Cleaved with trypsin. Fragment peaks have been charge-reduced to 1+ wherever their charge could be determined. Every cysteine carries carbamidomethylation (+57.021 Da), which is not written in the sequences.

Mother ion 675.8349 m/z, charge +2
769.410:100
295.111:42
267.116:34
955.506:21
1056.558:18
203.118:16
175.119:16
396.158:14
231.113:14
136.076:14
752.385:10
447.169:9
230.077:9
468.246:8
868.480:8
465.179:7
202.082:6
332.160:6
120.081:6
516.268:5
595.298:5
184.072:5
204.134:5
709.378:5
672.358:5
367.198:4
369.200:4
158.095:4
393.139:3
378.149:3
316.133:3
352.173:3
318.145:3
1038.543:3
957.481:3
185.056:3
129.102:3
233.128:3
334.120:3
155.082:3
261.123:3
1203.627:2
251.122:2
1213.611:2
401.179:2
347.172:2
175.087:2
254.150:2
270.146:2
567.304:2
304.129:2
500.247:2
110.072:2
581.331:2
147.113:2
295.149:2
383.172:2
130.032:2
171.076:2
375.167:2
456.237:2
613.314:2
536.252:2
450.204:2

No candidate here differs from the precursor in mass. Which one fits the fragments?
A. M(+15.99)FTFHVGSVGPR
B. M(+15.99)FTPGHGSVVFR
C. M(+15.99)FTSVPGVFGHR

Select C (M(+15.99)FTSVPGVFGHR). Compare the matched b and y ions: 6 for A, 6 for B and 11 for C.

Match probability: 0.99
What each peak is: 110.07 -> immonium H; 120.08 -> immonium F; 155.08 -> internal PG; 175.12 -> y1; 231.11 -> b2-CH4SO; 254.15 -> internal VPG; 267.12 -> a2; 295.11 -> b2; 295.15 -> y2-NH3; 332.16 -> b3-CH4SO; 352.17 -> y3-NH3; 369.20 -> y3; 378.15 -> b3-H2O; 396.16 -> b3; 465.18 -> b4-H2O; 516.27 -> y4; 595.30 -> internal PGVFGH; 672.36 -> y6; 752.39 -> y7-NH3; 769.41 -> y7; 868.48 -> y8; 955.51 -> y9; 1038.54 -> y10-H2O; 1056.56 -> y10; 1203.63 -> y11